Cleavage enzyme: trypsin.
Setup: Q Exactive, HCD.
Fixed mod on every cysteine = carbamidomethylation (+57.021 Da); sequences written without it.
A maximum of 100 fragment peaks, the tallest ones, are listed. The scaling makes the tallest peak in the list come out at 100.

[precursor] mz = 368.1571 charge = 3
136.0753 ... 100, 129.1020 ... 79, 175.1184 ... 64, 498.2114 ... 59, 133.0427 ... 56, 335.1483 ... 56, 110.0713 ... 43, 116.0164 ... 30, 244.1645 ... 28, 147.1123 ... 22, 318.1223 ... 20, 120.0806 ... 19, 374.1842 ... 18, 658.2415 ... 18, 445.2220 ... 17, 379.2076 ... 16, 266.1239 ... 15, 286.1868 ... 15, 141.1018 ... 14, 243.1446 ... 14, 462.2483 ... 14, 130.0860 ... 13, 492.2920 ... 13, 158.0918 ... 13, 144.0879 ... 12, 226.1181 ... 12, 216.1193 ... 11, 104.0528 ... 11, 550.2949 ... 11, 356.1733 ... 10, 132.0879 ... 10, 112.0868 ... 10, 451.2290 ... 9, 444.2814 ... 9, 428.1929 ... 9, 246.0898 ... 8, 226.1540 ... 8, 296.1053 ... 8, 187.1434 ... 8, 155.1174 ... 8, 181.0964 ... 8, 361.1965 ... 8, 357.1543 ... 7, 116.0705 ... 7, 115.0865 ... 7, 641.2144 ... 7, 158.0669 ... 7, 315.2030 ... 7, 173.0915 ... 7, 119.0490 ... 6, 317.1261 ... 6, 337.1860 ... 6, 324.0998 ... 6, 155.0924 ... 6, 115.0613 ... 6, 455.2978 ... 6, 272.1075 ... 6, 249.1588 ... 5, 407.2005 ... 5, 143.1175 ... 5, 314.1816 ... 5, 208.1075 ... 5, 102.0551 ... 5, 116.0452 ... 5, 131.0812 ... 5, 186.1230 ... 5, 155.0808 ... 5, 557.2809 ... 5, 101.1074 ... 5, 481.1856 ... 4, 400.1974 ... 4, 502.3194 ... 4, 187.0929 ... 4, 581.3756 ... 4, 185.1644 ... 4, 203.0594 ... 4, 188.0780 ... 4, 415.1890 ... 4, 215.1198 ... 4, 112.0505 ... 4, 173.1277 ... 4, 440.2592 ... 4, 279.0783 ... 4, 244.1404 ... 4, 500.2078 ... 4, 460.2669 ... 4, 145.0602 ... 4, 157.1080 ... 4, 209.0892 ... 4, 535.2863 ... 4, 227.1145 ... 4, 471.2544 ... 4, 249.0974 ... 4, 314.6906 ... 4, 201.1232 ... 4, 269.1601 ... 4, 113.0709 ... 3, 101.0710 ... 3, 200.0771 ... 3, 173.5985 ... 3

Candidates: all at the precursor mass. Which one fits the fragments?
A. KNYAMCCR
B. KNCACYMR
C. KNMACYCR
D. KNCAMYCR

It is C, KNMACYCR. b and y ions matched: 3 for A, 2 for B, 7 for C and 4 for D.

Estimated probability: 99%
Ions assigned: {"immonium Y": 136.0753, "y1": 175.1184, "y3": 498.2114, "immonium C(cam)": 133.0427, "y2": 335.1483, "y2-NH3": 318.1223, "b3": 374.1842, "y4": 658.2415, "b4": 445.2220, "b2": 243.1446, "y1-NH3": 158.0918, "b2-NH3": 226.1181, "immonium M": 104.0528, "b3-H2O": 356.1733, "immonium R-NH3": 112.0868, "b4-NH3": 428.1929, "b3-NH3": 357.1543, "y4-NH3": 641.2144, "int. NMA": 317.1261, "a1": 101.1074, "y3-NH3": 481.1856, "y1-H2O": 157.1080, "b2-H2O(2+)": 113.0709}